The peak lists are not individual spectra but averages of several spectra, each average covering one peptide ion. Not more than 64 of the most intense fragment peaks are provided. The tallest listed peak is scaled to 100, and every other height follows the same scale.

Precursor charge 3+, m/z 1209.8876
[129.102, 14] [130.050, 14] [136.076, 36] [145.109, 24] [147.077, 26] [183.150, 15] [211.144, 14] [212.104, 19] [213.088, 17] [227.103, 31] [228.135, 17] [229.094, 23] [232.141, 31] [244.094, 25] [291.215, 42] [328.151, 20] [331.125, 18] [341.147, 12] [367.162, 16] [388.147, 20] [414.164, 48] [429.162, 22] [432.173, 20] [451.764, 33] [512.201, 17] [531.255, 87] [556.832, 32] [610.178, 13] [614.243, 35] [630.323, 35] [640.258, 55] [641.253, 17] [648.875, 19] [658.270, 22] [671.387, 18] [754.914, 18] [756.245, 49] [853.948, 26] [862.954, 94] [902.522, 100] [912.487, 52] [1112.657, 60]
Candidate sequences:
1. (+144.10)-SPSDVK(+144.10)PLPSPDTDVPLS(+79.97)SVEIENPETS(+79.97)DQ - 35%
2. (+144.10)-SPSDVK(+144.10)PLPSPDTDVPLSS(+79.97)VEIENPETS(+79.97)DQ - 35%
3. (+144.10)-SPSDVK(+144.10)PLPSPDTDVPLS(+79.97)SVEIENPET(+79.97)SDQ - 5%
4. (+144.10)-SPSDVK(+144.10)PLPSPDTDVPLSS(+79.97)VEIENPET(+79.97)SDQ - 5%
The doubt is over which residue is modified.
Peak assignments (best match): 130.050 is y1-17 | 145.109 is cleaved tag | 147.077 is y1 | 183.150 is int PL-28 | 211.144 is int PL | 212.104 is int NP | 213.088 is int PD | 227.103 is int PE | 232.141 is b1 | 244.094 is y2-18 | 328.151 is int PET | 331.125 is y3-98 | 341.147 is int ENP | 429.162 is int PDTD | 432.173 is y4-98 | 451.764 is b6^2+ | 531.255 is b4 | 556.832 is b8^2+ | 610.178 is int PETS(+79.97)D | 630.323 is b5 | 648.875 is b10^2+ | 658.270 is y6-98 | 671.387 is int PSDVK(+144.10) | 754.914 is b12^2+ | 756.245 is y6 | 853.948 is b14-18^2+ | 862.954 is b14^2+ | 902.522 is b6 | 912.487 is b15^2+ | 1112.657 is b8

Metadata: The sample is from Plasmodium falciparum. Spectra were acquired by HCD fragmentation.